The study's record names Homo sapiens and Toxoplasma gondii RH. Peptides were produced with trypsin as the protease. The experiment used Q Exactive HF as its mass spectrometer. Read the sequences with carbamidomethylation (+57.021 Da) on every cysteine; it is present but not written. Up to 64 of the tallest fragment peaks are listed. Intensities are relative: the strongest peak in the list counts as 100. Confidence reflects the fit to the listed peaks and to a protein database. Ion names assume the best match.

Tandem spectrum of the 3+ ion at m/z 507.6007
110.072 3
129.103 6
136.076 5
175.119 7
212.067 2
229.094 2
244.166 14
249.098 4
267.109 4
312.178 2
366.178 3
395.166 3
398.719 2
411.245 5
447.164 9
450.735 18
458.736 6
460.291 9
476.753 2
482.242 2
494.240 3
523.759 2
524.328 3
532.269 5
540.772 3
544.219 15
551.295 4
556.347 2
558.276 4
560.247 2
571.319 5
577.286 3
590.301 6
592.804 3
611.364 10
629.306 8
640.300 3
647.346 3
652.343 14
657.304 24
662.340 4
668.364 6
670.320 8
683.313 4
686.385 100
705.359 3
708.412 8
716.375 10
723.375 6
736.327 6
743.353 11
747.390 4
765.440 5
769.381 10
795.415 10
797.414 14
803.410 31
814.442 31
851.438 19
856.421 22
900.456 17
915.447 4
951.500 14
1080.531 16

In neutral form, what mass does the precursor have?
Mass (neutral) 1519.780 Da, computed as (m/z − 1.00728) × 3.

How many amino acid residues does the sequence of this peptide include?
The peptide has 13 residues.

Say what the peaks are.
175.119 y1 +R, 460.291 y4 +ATL, 686.385 y6 +PE, 814.442 y7 +Q, 951.500 y8 +H, 1080.531 y9 +E, 540.772 y9²⁺, 590.301 y10²⁺ +V, 229.094 b2 +NN, 571.319 y5-H2O, 668.364 y6-H2O, 797.414 y7-NH3, 398.719 y7-H2O²⁺, 532.269 y9-NH3²⁺, 212.067 b2-NH3, 915.447 b8-NH3, 366.178 internal-VEH, 395.166 internal-EHQ, 110.072 Imm-H

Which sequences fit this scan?
NNLVEHQPEATLR (confidence 0.99)
Another precursor seems to contribute: QEYDESGPSIVHR, charge 3, m/z 506.24; its peaks: 312.178 y2, 411.245 y3, 524.328 y4, 611.364 y5, 708.412 y6, 765.440 y7